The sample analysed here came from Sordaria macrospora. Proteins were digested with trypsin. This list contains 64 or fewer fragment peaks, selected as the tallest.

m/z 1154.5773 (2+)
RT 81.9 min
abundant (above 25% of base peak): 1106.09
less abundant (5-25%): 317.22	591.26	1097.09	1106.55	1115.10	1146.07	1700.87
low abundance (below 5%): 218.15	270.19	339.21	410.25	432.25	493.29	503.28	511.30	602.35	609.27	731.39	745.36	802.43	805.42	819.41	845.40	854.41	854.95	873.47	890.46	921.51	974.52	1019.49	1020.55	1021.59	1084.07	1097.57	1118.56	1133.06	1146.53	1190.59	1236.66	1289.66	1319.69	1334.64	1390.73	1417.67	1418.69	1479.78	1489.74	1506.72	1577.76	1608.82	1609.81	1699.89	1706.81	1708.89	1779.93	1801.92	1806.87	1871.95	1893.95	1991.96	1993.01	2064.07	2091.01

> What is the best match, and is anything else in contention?
RLS(+79.97)ATPIAEVSETAAEVADVAK, 0.98

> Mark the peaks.
y_2	218.15
b_2	270.19
y_3	317.22
b_3-H3PO4	339.21
b_4-H3PO4	410.25
y_4	432.25
y_5	503.28
b_5-H3PO4	511.30
b_5-H2O	591.26
y_6	602.35
b_5	609.27
y_7	731.39
y_8	802.43
b_7	819.41
b_16-NH3^2	845.40
y_9	873.47
b_8	890.46
b_9-H3PO4	921.51
y_10	974.52
b_9	1019.49
b_10	1118.56
precursor-NH3^2	1146.07
y_12	1190.59
b_12-H3PO4	1236.66
y_13	1289.66
b_12	1334.64
b_13-H2O	1417.67
y_14	1418.69
b_15-H3PO4	1479.78
y_15	1489.74
b_14	1506.72
b_15	1577.76
b_16-H3PO4	1608.82
y_17	1699.89
b_16	1706.81
y_19	1871.95
b_19-H3PO4	1893.95
b_19	1991.96
b_20-H3PO4	1993.01
b_21-H3PO4	2064.07
b_20	2091.01

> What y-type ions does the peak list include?
y2, y3, y4, y5, y6, y7, y8, y9, y10, y12, y13, y14, y15, y17 and y19.

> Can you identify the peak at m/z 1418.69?
m/z 1418.69 is due to y_14, that is, the last 14 residues (EVSETAAEVADVAK), charge 1+.

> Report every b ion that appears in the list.
b2, b5, b7, b8, b9, b10, b12, b14, b15, b16, b19 and b20.